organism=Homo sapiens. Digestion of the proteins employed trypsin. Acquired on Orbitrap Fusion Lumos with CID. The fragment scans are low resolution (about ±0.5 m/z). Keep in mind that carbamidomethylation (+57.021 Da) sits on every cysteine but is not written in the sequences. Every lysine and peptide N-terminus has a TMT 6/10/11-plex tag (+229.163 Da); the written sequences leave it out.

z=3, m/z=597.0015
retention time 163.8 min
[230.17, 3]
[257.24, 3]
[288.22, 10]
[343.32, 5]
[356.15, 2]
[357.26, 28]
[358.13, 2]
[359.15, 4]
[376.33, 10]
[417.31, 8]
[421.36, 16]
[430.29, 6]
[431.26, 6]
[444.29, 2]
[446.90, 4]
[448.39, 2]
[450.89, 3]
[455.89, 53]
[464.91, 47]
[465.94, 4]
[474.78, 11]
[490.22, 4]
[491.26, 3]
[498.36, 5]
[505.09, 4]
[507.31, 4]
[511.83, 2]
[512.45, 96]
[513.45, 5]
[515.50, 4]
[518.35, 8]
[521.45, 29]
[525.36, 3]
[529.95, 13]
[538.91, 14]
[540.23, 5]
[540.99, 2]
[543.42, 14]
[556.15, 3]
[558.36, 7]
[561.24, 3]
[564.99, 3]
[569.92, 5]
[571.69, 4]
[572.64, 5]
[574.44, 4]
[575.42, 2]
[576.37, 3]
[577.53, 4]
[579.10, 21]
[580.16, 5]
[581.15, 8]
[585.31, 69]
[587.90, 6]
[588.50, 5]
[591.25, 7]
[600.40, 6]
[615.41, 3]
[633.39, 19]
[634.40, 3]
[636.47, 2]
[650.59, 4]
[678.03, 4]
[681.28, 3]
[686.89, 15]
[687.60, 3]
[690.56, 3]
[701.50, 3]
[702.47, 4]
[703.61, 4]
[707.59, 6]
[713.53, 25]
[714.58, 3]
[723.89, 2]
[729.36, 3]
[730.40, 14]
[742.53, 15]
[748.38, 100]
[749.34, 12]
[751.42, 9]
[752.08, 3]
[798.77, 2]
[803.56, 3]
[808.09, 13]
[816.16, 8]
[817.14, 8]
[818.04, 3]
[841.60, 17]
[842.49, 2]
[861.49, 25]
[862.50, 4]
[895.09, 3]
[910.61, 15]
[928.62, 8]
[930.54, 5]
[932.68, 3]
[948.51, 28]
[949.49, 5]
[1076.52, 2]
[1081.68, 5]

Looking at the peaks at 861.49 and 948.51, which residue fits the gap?
Subtraction gives 87.02, which matches the residue mass of serine (S) (87.03).

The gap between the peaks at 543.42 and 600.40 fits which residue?
Peak-to-peak difference 56.98; matches glycine (G), residue mass 57.02.

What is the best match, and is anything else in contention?
LSIGLQSLDDTELR - 0.99

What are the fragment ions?
288.22  y(2)
343.32  b(1)
357.26  b(5)++
417.31  y(3)
421.36  b(6)++
430.29  b(2)
431.26  y(7)++
455.89  b(7)-H2O++
464.91  b(7)++
474.78  y(8)++
512.45  b(8)-H2O++
518.35  y(4)
521.45  b(8)++
529.95  y(9)-H2O++
538.91  y(9)++
543.42  b(3)
579.10  b(9)++
600.40  b(4)
633.39  y(5)
634.40  y(5) M+1
686.89  b(11)++
713.53  b(5)
714.58  b(5) M+1
723.89  y(13)++
730.40  y(6)-H2O
742.53  b(12)-H2O++
748.38  y(6)
749.34  y(6) M+1
751.42  b(12)++
808.09  b(13)++
841.60  b(6)
842.49  b(6) M+1
861.49  y(7)
862.50  y(7) M+1
910.61  b(7)-H2O
928.62  b(7)
948.51  y(8)
949.49  y(8) M+1
1076.52  y(9)

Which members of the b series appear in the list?
b1, b2, b3, b4, b5, b6, b7, b8, b9, b11, b12 and b13.

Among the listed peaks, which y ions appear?
y2, y3, y4, y5, y6, y7, y8, y9 and y13.